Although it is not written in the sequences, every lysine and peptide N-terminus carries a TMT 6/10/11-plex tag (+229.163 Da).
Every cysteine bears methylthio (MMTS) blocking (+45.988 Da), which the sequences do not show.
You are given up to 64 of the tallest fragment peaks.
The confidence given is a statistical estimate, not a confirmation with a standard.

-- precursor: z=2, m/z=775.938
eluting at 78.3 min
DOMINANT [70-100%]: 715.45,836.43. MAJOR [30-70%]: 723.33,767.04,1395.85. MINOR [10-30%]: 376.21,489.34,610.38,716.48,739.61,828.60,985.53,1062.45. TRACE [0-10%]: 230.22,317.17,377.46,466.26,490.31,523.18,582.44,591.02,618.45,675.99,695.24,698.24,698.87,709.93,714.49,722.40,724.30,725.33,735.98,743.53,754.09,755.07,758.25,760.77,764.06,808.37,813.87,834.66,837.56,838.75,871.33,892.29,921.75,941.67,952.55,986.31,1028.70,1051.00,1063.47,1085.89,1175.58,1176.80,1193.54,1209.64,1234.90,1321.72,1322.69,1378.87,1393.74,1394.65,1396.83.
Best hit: SCGSLLPELK
P(correct): 99%
PTMs: only the fixed ones; Explained intensity: 64%; Cleavages seen: 9 of 9; Taxon: Homo sapiens; Measured neutral mass: 1549.861 Da; Stretches of unproven order: none
Fragment ions:
| m/z | ion |
|---|---|
| 715.45 | y4 |
| 836.43 | b6 |
| 723.33 | b5 |
| 767.04 | p-H2O++ |
| 489.34 | y2 |
| 828.60 | y5 |
| 376.21 | y1 |
| 1062.45 | b8 |
| 716.48 | y4 M+1 |
| 610.38 | b4 |
| 523.18 | b3 |
| 837.56 | b6 M+1 |
| 1175.58 | b9 |
| 941.67 | y6 |
| 317.17 | b1 |
| 466.26 | b2 |
| 724.30 | b5 M+1 |
| 490.31 | y2 M+1 |
| 1063.47 | b8 M+1 |
| 618.45 | y3 |
| 1028.70 | y7 |

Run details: Organism of origin: Homo sapiens. Conditions of this sample: material: decellularised tumour scaffold; clinical group: myxoid liposarcoma. The digest was prepared with trypsin. Precursors were fragmented using CID; instrument: Orbitrap Fusion. Low-resolution MS/MS; allow 0.5 m/z on fragment masses.